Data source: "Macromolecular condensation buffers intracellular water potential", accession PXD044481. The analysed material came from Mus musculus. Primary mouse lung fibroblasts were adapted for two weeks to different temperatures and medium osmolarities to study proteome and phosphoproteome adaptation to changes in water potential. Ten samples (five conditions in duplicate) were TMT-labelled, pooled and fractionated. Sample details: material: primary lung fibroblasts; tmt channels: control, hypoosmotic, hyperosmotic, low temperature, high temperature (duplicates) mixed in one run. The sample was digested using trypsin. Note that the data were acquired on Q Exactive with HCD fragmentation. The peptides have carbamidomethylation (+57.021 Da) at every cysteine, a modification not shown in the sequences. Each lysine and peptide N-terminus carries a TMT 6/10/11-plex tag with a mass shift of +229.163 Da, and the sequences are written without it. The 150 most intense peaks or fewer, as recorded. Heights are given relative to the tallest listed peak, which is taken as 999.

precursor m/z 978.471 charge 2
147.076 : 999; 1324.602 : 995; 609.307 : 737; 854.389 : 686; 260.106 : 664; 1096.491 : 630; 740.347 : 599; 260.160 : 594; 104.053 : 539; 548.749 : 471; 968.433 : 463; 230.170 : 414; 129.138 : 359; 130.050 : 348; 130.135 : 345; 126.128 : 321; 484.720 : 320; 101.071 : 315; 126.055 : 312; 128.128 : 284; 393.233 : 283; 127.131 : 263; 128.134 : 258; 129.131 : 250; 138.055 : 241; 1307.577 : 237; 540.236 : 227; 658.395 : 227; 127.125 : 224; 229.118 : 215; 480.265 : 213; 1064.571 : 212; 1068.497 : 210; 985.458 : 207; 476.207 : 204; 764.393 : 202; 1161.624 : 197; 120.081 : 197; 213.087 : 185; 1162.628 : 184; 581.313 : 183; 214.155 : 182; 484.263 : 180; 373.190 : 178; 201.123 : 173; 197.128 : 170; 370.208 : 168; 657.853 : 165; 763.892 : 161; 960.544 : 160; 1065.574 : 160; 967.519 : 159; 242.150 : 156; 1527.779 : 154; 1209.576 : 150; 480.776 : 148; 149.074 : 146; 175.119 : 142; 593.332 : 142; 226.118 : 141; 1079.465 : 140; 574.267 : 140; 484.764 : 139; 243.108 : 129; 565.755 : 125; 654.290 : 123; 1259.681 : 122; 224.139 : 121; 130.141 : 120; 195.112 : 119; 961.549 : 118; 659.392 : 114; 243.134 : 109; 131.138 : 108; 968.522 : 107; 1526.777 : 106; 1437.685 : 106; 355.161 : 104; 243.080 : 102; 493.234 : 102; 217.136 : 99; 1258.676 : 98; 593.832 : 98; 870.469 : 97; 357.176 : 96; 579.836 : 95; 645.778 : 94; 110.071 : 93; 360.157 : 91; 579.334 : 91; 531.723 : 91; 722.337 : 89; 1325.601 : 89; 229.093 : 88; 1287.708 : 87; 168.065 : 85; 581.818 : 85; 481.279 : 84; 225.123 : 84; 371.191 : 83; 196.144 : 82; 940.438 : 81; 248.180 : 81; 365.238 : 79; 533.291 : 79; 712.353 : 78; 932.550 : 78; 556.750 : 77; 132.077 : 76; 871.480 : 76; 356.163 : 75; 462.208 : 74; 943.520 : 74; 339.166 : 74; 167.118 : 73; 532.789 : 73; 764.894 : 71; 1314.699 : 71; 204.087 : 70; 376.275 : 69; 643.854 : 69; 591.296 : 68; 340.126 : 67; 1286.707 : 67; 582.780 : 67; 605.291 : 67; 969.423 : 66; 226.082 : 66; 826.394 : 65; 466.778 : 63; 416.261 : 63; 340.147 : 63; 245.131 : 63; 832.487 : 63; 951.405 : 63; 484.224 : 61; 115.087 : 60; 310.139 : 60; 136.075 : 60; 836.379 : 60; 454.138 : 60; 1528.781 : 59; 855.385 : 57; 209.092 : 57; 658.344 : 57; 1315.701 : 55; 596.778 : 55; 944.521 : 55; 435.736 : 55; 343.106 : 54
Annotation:
  147.076 y1
  260.160 y2
  393.233 b1
  480.265 b2
  609.307 b3
  740.347 b4
  854.389 b5
  968.433 b6
  1096.491 b7
  1209.576 b8
  1324.602 b9
  1437.685 b10
  242.150 y2-H2O
  243.134 y2-NH3
  370.208 y3-H2O
  371.191 y3-NH3
  591.296 b3-H2O
  722.337 b4-H2O
  836.379 b5-H2O
  951.405 b6-NH3
  1079.465 b7-NH3
  1307.577 b9-NH3
  365.238 a1
  581.313 a3
  712.353 a4
  826.394 a5
  940.438 a6
  1068.497 a7
  201.123 internal ID-CO
  217.136 internal IM-CO
  229.093 internal NN
  229.118 internal ID
  243.108 internal NQ
  245.131 internal IM
  260.106 internal MQ
  357.176 internal QID
  360.157 internal DIM
  373.190 internal IMQ
  101.071 immonium Q
  104.053 immonium M
  136.075 immonium Y
  230.170 intact tag
  126.128 tag reporter
  127.125 tag reporter
  127.131 tag reporter
  128.128 tag reporter
  128.134 tag reporter
  129.131 tag reporter
  129.138 tag reporter
  130.135 tag reporter
  130.141 tag reporter
  131.138 tag reporter
  855.385 b5 isotope
  1325.601 b9 isotope
Candidates:
- YSEMNNQIDIMQLQ (confident, 99%)
Modified residues: only the fixed ones
Molecular formula: C80[13C]4H135N20[15N]O28S2
Monoisotopic mass: 1954.9331 Da
Protein's organism: Mus musculus
Observed mass: 1954.927 Da